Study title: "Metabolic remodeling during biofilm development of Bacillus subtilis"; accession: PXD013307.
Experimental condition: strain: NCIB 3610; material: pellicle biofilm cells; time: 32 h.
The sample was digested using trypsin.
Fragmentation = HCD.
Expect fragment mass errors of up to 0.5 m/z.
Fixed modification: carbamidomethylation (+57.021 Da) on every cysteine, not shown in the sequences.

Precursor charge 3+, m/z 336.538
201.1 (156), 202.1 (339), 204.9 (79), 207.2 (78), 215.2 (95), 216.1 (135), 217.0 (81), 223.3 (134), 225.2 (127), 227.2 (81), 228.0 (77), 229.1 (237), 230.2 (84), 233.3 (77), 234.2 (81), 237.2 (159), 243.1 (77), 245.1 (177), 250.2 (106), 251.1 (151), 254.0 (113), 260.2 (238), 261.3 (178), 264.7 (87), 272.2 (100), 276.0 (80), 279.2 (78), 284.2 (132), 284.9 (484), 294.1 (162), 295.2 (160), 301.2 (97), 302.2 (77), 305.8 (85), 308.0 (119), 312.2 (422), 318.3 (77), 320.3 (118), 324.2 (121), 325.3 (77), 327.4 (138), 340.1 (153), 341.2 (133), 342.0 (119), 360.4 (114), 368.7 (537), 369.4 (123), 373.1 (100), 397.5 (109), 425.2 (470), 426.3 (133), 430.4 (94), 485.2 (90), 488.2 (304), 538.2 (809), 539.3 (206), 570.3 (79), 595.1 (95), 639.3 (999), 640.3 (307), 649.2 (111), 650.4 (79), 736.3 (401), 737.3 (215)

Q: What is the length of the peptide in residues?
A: A total of 9 residues.

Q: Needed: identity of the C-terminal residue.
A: The residue is arginine (R).

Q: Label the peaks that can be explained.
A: 312.2 y2+; 425.2 y3+; 538.2 y4+; 639.3 y5+; 320.3 y5++; 736.3 y6+; 368.7 y6++; 426.3 y3+ isotope; 539.3 y4+ isotope; 640.3 y5+ isotope; 737.3 y6+ isotope

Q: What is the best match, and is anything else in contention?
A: ASLPTLLHR
Confidence: 98%

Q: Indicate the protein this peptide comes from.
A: Deoxyguanosine kinase (dgk, P37530), residues 130 to 138.

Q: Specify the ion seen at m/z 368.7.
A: The peak at m/z 368.7 comes from y6++, that is, the last 6 residues (PTLLHR), charge 2+.